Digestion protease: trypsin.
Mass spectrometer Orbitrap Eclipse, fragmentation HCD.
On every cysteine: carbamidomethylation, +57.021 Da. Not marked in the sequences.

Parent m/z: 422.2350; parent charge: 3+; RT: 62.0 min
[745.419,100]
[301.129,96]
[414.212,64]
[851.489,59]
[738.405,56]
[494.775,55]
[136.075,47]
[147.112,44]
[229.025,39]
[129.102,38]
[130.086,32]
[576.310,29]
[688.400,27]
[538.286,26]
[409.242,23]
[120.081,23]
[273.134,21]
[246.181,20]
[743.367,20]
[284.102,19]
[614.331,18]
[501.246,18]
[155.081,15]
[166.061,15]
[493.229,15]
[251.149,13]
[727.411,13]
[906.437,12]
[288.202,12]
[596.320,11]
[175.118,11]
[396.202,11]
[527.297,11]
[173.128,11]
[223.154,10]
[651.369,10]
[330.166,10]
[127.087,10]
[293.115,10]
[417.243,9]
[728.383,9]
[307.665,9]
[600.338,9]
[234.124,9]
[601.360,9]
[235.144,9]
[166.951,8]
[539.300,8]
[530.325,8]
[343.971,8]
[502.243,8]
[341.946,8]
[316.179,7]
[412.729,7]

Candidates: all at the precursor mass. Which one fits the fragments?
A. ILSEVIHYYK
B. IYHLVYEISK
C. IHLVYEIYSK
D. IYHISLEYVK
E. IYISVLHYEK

D. Count the b and y ions that match: 2 for A, 7 for B, 3 for C, 14 for D and 3 for E.

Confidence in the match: 99%
Annotation: y1 +K 147.112, y2 +V 246.181, y3 +Y 409.242, y4 +E 538.286, y5 +L 651.369, y6 +S 738.405, y7 +I 851.489, y8++ +H 494.775, y9++ +Y 576.310, b3 +IYH 414.212, b4 +I 527.297, b5 +S 614.331, b5++ 307.665, b6 +L 727.411, y1-H2O 129.102, y1-NH3 130.086, y7-H2O++ 417.243, b3-H2O 396.202, b5-H2O 596.320, internal HI-CO 223.154, internal HI 251.149, internal YH-CO 273.134, internal EY 293.115, internal YH 301.129, internal SLE 330.166, internal SLEY 493.229, internal YHIS 501.246, Y immonium 136.075